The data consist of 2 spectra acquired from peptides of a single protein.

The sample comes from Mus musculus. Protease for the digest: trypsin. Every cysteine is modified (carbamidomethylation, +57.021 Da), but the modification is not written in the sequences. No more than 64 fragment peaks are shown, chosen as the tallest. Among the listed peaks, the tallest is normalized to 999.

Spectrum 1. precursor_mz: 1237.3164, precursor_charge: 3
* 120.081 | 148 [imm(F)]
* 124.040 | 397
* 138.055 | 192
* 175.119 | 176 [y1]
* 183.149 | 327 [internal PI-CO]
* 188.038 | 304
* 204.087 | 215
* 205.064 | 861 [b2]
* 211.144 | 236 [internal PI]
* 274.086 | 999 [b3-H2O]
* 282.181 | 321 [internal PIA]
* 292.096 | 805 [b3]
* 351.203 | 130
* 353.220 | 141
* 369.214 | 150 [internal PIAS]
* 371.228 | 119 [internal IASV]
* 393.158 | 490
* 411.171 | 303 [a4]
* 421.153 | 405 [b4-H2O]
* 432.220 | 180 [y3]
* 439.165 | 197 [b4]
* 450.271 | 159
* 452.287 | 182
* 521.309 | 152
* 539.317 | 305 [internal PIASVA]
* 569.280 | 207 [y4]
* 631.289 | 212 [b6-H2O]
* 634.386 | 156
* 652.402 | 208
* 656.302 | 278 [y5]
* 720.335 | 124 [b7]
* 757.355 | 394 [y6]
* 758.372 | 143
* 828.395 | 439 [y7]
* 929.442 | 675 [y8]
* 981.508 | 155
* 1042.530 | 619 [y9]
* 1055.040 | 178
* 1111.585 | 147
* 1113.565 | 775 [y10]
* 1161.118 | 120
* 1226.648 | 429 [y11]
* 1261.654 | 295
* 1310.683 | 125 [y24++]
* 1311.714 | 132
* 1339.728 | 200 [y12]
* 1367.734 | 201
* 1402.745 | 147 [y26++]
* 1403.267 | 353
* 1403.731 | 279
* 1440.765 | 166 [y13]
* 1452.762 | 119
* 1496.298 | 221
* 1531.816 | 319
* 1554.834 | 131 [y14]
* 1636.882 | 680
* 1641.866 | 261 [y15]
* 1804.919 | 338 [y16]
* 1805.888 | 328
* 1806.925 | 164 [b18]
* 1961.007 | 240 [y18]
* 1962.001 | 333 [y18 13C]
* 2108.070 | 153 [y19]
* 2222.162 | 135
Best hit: GM[Oxidation]SFPIASVALVNSVLFGVYSNTLLALTATSHQER, 99%

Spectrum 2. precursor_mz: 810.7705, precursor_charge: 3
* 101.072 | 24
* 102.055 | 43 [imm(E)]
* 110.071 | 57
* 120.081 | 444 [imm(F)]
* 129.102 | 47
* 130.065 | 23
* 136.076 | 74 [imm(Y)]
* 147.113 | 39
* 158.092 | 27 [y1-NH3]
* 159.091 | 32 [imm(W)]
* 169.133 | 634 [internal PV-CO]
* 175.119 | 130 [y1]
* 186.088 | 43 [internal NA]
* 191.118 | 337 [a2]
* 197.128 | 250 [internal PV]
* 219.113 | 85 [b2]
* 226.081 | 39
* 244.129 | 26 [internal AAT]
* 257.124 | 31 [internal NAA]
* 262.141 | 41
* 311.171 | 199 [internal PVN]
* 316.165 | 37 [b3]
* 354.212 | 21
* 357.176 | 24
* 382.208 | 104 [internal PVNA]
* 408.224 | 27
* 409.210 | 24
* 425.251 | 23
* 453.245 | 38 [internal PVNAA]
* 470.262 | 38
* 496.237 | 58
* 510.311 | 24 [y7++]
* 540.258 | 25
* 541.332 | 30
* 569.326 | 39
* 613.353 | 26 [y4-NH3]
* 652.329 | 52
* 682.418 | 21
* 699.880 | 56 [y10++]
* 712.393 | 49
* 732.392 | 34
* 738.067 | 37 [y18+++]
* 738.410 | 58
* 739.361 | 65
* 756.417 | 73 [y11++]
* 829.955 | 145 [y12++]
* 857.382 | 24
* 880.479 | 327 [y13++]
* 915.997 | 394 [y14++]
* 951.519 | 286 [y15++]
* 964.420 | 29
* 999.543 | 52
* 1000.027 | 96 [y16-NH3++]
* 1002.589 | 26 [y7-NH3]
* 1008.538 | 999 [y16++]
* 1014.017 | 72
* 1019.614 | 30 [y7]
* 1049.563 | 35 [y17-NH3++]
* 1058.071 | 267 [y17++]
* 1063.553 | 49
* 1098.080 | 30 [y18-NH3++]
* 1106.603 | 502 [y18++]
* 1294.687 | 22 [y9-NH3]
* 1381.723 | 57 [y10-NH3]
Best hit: AFPVNAATFLSYEYLLRLWR, 99%

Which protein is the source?
Solute carrier family 25 member 45 (Slc25a45, Q8CFJ7).

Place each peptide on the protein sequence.
GMSFPIASVALVNSVLFGVYSNTLLALTATSHQER (58-92), AFPVNAATFLSYEYLLRLWR (269-288).

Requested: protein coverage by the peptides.
55 out of 288 residues (19%).